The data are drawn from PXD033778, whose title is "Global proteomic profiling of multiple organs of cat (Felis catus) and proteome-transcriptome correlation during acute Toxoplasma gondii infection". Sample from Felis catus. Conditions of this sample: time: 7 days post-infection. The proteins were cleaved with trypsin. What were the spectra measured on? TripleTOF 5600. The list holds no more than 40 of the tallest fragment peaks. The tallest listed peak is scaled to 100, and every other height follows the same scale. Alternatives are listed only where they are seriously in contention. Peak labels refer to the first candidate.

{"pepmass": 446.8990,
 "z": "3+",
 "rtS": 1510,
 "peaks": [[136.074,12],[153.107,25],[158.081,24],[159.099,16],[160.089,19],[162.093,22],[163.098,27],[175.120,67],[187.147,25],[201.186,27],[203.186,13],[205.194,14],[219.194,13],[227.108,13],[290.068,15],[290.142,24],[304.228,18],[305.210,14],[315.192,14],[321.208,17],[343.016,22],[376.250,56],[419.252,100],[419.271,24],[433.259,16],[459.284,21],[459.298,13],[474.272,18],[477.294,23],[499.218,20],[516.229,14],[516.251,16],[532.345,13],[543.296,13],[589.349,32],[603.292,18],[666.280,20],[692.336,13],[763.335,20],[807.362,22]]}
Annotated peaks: y1 = 175.120, y2 = 290.142, b1 = 419.252, y4-NH3 = 499.218, y4 = 516.251, b2 = 532.345, y7 = 807.362
Best candidate: (+304.21)-NLGFSPEDR, probability 0.98
Precursor mass error: -9.7 ppm; Bond coverage: 5 of 8; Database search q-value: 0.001; Source protein: Uncharacterized protein (PAPSS1, A0ABI7ZHP6); Organism: Felis catus; Residues the ladder does not order: G3-S5, P6-E7